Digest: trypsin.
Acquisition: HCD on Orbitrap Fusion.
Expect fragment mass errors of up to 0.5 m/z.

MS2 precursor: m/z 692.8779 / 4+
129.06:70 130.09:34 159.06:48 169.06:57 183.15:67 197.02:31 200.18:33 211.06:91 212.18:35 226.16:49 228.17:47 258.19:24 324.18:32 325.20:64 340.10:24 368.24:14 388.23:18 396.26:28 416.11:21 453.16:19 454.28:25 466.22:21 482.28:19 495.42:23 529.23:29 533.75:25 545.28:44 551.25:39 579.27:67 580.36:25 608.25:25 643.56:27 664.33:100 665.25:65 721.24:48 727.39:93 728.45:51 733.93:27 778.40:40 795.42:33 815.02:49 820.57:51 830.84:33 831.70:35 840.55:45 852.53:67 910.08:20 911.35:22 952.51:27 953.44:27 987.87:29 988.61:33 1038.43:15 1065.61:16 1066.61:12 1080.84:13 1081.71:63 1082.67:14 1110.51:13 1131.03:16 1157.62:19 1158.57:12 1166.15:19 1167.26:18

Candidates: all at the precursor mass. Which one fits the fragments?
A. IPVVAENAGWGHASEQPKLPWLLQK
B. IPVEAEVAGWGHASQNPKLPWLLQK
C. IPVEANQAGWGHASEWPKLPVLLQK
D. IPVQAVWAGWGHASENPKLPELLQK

Answer D: IPVQAVWAGWGHASENPKLPELLQK. Compare the matched b and y ions: 7 for A, 7 for B, 5 for C and 21 for D.

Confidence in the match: almost certain
Fragment matches: y1-H2O 129.06, immonium W 159.06, a2 183.15, b2 211.06, y2-NH3 258.19, y3 388.23, y12(3+) 466.22, b6 608.25, y19(3+) 721.24, y6 727.39, y6 13C 728.45, y13(2+) 733.93, b15(2+) 795.42, y22(3+) 820.57, y15(2+) 830.84, y7 840.55, b16(2+) 852.53, y17(2+) 952.51, y18(2+) 987.87, y9 1065.61, y9 13C 1066.61, y19(2+) 1080.84, y20(2+) 1131.03, y21(2+) 1166.15